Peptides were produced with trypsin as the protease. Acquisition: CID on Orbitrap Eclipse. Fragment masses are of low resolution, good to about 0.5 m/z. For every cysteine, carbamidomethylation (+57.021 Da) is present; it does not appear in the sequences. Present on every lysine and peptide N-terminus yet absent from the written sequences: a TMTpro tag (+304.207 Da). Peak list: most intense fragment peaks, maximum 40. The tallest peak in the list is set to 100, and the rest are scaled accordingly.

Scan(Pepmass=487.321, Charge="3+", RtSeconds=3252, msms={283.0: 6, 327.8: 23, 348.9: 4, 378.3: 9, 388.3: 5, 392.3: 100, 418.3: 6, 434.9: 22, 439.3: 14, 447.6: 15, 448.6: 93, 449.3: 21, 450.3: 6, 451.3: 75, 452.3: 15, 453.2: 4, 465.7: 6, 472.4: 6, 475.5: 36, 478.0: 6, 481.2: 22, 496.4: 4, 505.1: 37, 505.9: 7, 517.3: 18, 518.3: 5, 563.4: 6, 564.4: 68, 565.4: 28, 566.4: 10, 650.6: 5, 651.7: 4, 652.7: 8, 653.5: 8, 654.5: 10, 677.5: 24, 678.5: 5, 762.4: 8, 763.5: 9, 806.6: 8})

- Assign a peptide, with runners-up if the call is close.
  IVHEILK
P(correct): 0.99

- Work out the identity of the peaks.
  b4(2+) at 392.3; b5(2+) at 448.6; y1 at 451.3; y2 at 564.4; b6(2+) at 505.1; y2 M+1 at 565.4; y3 at 677.5; b3(2+) at 327.8; b2 at 517.3; y1 M+1 at 452.3; b3 at 654.5; y4 at 806.6; y5(2+) at 472.4; b1 at 418.3; y3 M+1 at 678.5; b2 M+1 at 518.3; b6-H2O(2+) at 496.4

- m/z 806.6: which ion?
  Assignment for m/z 806.6: y4, i.e. the last 4 residues (EILK), charge 1+.

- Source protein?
  Anoctamin-2 (ANO2, Q9NQ90), residues 281 to 287.

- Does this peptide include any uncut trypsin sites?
  It has none.

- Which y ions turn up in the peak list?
  y1, y2, y3, y4 and y5.